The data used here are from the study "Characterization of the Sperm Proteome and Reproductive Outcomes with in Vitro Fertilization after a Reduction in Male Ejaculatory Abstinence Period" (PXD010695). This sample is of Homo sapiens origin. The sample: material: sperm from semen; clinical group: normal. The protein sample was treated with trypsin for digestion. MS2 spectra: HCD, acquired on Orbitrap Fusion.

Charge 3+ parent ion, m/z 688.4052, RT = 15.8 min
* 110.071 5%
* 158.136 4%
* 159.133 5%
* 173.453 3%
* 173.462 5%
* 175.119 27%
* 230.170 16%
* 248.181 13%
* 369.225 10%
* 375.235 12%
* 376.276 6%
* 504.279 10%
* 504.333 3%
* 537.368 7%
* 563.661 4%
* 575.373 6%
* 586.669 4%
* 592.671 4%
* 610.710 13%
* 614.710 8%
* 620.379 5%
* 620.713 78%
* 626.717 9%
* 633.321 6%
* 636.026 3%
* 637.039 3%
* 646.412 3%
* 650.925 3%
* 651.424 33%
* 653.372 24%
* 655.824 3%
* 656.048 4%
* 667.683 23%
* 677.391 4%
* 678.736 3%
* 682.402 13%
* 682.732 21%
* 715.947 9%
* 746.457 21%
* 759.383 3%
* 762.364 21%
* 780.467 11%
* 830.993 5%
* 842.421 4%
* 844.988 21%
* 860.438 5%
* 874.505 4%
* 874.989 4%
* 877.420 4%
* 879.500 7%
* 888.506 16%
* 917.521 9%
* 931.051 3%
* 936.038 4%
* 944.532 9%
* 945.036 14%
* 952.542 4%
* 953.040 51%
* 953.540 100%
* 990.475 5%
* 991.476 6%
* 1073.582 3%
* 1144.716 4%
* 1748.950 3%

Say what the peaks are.
b5^2 651.424; y1 175.119; y6 762.364; p-NH3^3 682.732; b8^2 844.988; b9^2 888.506; whole tag 230.170; p-H2O^3 682.402; y3 375.235; b7^2 780.467; y4 504.279; b6^2 715.947; b9-H2O^2 879.500; b3^2 537.368; y8 iso1 991.476; y5 633.321; y8 990.475; b10-H2O^2 936.038

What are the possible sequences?
[TMT6plex]-K[TMT6plex]K[TMT6plex]ELDEEESIR, 99%

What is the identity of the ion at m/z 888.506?
That peak, m/z 888.506, is b9^2: the first 9 residues (KKELDEEES), charge 2+.

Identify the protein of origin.
KIF-binding protein (KIFBP, Q96EK5), residues 349 to 359.

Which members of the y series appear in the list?
y1, y3, y4, y5, y6 and y8.

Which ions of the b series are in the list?
b3, b5, b6, b7, b8 and b9.